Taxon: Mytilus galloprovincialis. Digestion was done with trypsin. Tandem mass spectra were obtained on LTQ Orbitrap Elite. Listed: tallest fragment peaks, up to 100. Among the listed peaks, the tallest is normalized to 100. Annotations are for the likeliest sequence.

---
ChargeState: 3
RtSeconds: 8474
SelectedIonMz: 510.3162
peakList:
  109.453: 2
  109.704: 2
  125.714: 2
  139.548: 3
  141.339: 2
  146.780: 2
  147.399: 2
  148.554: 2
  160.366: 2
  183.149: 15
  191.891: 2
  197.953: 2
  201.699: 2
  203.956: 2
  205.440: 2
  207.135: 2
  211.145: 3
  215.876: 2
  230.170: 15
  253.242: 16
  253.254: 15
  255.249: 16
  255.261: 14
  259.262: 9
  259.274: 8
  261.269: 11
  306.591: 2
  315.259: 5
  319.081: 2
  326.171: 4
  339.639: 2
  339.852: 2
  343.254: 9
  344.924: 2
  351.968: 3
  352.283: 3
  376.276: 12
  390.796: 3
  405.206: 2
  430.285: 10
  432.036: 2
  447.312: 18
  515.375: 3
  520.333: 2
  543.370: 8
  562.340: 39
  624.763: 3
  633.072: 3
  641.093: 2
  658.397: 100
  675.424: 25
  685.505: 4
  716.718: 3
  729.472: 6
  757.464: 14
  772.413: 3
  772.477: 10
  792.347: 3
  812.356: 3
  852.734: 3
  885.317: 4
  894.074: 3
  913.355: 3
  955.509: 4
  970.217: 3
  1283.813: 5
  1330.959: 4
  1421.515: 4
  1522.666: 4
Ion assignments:
376.276: y1 +K(+229.16)
447.312: y2 +A
562.340: y3 +D
675.424: y4 +L
772.477: y5 +P
343.254: b1 +(+229.16)-L
430.285: b2 +S
543.370: b3 +L
658.397: b4 +D
757.464: b5 +V
315.259: a1
515.375: a3
729.472: a5
183.149: internal PL-CO
211.145: internal PL
326.171: internal PLD
230.170: intact tag
Sequence: (+229.16)-LSLDVPLDAK(+229.16)
Conf.: 99%
Close rivals: n/a
Modified residues: a TMT 6/10/11-plex tag on the N-terminus and a TMT 6/10/11-plex tag on K10; Calculated monoisotopic mass: 1527.9278 Da; Share of listed intensity explained: 59%; Order not fixed by the main ion series: none